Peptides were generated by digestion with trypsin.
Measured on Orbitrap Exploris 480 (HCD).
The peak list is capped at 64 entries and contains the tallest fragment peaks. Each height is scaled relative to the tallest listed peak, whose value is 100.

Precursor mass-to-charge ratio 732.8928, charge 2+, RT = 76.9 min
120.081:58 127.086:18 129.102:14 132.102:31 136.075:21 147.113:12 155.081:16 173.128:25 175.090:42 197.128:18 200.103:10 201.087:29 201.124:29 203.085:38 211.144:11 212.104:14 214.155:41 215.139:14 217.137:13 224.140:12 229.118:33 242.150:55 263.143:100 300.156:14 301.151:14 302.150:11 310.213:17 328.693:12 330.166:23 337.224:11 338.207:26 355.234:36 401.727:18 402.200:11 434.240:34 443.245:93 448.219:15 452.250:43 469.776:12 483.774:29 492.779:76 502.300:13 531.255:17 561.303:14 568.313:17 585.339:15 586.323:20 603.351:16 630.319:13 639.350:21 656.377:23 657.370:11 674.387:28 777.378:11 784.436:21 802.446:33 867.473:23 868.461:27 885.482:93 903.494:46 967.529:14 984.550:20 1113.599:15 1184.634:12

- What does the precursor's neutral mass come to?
  From (m/z − 1.00728) × 2 we get 1463.771 Da.

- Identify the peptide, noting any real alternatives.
  QLIFTAQTVEAMI (very high)

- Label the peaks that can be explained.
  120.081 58 immonium F
127.086 18 unassigned
129.102 14 unassigned
132.102 31 y1
136.075 21 unassigned
147.113 12 unassigned
155.081 16 unassigned
173.128 25 TV-CO internal
175.090 42 AM-CO internal
197.128 18 unassigned
200.103 10 AQ internal
201.087 29 EA internal
201.124 29 TV internal
203.085 38 AM internal
211.144 11 unassigned
212.104 14 unassigned
214.155 41 a2
215.139 14 unassigned
217.137 13 unassigned
224.140 12 b2-H2O
229.118 33 VE internal
242.150 55 b2
263.143 100 y2
300.156 14 VEA internal
301.151 14 TAQ internal
302.150 11 unassigned
310.213 17 unassigned
328.693 12 unassigned
330.166 23 TVE internal
337.224 11 b3-H2O
338.207 26 b3-NH3
355.234 36 b3
401.727 18 unassigned
402.200 11 TAQT internal
434.240 34 unassigned
443.245 93 unassigned
448.219 15 FTAQ internal
452.250 43 unassigned
469.776 12 unassigned
483.774 29 unassigned
492.779 76 unassigned
502.300 13 b4
531.255 17 unassigned
561.303 14 unassigned
568.313 17 unassigned
585.339 15 b5-H2O
586.323 20 b5-NH3
603.351 16 b5
630.319 13 unassigned
639.350 21 unassigned
656.377 23 b6-H2O
657.370 11 unassigned
674.387 28 b6
777.378 11 unassigned
784.436 21 b7-H2O
802.446 33 b7
867.473 23 unassigned
868.461 27 unassigned
885.482 93 b8-H2O
903.494 46 b8
967.529 14 unassigned
984.550 20 b9-H2O
1113.599 15 b10-H2O
1184.634 12 b11-H2O

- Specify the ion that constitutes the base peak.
  At m/z 263.143: y2, corresponding to the last 2 residues (MI), charge 1+.

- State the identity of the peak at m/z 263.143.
  You are looking at y2 at m/z 263.143, which corresponds to the last 2 residues (MI), charge 1+.

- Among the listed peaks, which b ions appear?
  b2, b3, b4, b5, b6, b7 and b8.

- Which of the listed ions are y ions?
  y1 and y2.